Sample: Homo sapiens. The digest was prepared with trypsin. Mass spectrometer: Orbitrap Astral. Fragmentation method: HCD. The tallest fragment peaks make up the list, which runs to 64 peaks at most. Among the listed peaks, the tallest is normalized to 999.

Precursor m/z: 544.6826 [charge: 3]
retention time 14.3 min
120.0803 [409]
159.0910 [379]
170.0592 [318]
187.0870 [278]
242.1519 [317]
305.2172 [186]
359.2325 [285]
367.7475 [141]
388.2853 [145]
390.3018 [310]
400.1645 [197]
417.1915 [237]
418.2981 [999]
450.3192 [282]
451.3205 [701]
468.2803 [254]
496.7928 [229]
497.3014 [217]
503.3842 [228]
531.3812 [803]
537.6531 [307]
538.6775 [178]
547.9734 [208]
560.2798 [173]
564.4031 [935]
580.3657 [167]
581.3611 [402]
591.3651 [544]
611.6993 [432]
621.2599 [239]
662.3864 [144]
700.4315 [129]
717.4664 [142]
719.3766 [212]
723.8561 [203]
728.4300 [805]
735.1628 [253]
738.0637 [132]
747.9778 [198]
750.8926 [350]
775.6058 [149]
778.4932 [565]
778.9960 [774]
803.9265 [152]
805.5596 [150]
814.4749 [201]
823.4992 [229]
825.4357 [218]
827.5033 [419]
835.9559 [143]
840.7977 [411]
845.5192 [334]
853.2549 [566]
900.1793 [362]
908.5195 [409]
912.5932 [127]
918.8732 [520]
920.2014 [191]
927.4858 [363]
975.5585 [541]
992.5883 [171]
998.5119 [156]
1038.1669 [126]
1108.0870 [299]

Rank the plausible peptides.
[TMTpro]-YLFVLQLK[TMTpro] [firm]

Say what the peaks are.
451.32 y1; 564.40 y2; 805.56 y4; 468.28 b1; 581.36 b2; 728.43 b3; 827.50 b4; 700.43 a3; 538.68 prec-H2O 3+; 120.08 imm. F; 305.22 whole tag

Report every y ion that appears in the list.
y1, y2 and y4.